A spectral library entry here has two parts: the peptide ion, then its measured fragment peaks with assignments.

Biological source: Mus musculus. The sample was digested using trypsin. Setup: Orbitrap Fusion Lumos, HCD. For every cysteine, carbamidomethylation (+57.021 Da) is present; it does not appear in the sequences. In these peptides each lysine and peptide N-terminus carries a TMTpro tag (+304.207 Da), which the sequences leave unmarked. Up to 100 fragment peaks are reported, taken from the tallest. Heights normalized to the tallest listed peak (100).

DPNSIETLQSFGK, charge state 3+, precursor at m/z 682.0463
(101.071 : 5) <Q immonium>
(102.055 : 3) <E immonium>
(110.071 : 4)
(112.112 : 3)
(120.081 : 13) <F immonium>
(136.076 : 3)
(173.128 : 3)
(178.257 : 6)
(183.149 : 12)
(187.144 : 13) <int. TL-CO>
(195.077 : 8)
(198.087 : 8) <int. QS-H2O>
(199.071 : 3)
(207.113 : 5)
(211.144 : 24)
(212.103 : 3) <int. PN>
(213.087 : 15) <int. ET-H2O>
(215.139 : 8) <int. TL>
(216.098 : 5) <int. QS>
(230.170 : 17)
(231.098 : 5) <int. ET>
(232.177 : 3)
(242.150 : 8) <int. LQ>
(243.134 : 4) <int. IE>
(270.109 : 3)
(305.215 : 11) <cleaved tag>
(311.172 : 4)
(316.172 : 9)
(326.171 : 12) <int. IET-H2O>
(328.209 : 3) <y3++>
(340.187 : 11)
(343.198 : 3) <int. TLQ>
(344.182 : 3) <int. IET>
(345.691 : 4)
(350.683 : 36)
(359.688 : 29)
(359.743 : 6)
(362.200 : 3)
(384.713 : 3)
(388.288 : 7)
(393.228 : 5)
(393.720 : 12)
(397.209 : 9)
(402.232 : 4)
(407.225 : 33)
(416.231 : 18)
(417.745 : 3)
(420.242 : 59) <b1>
(426.749 : 7) <y5-H2O++>
(451.320 : 29) <y1>
(454.230 : 3)
(471.747 : 3)
(472.241 : 3) <int. ETLQ>
(480.246 : 28)
(498.257 : 4)
(507.340 : 6)
(508.274 : 3)
(508.342 : 100) <y2>
(513.266 : 4)
(513.757 : 4)
(517.295 : 4) <b2>
(522.271 : 13)
(531.276 : 11)
(564.404 : 5)
(564.817 : 3)
(587.384 : 5)
(599.319 : 3)
(621.426 : 9)
(631.338 : 25) <b3>
(632.893 : 5)
(654.407 : 3)
(655.411 : 52) <y3>
(690.374 : 5) <a4>
(700.360 : 48) <b4-H2O>
(717.368 : 4)
(718.370 : 85) <b4>
(718.479 : 59)
(724.430 : 4) <y4-H2O>
(741.436 : 3)
(742.443 : 64) <y4>
(803.460 : 8) <a5>
(813.443 : 15) <b5-H2O>
(831.454 : 36) <b5>
(835.466 : 4)
(852.488 : 8) <y5-H2O>
(853.476 : 18) <y5-NH3>
(865.548 : 8)
(870.502 : 22) <y5>
(932.502 : 3) <a6>
(960.497 : 34) <b6>
(983.590 : 3) <y6>
(1017.523 : 5)
(1023.613 : 3)
(1043.534 : 35) <b7-H2O>
(1061.544 : 21) <b7>
(1156.615 : 4) <b8-H2O>
(1174.630 : 6) <b8>
(1206.700 : 3)
(1207.701 : 4)
(1208.703 : 5)
Est. probability: 99%

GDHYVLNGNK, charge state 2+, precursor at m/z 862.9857
(108.701 : 8)
(115.214 : 9)
(115.301 : 8)
(118.200 : 7)
(137.316 : 8)
(163.660 : 10)
(169.181 : 9)
(178.053 : 21)
(178.254 : 38)
(178.264 : 100)
(201.931 : 12)
(203.323 : 13)
(210.025 : 24)
(230.170 : 13)
(262.150 : 10)
(305.215 : 18) <cleaved tag>
(309.582 : 13)
(312.206 : 11)
(351.446 : 11)
(401.282 : 11)
(451.321 : 20) <y1>
(477.264 : 51) <b2>
(506.167 : 11)
(521.966 : 15)
(586.326 : 13) <a3>
(614.323 : 30) <b3>
(622.386 : 29) <y3>
(694.140 : 14)
(736.430 : 24) <y4>
(749.389 : 21) <a4>
(777.387 : 49) <b4>
(849.508 : 23) <y5>
(876.455 : 39) <b5>
(989.541 : 20) <b6>
(1103.574 : 16) <b7>
(1139.486 : 15)
(1142.551 : 13)
(1248.706 : 22) <y8>
(1551.813 : 13)
(1552.824 : 17)
(1569.837 : 16)
(1709.184 : 15)
Est. probability: 99%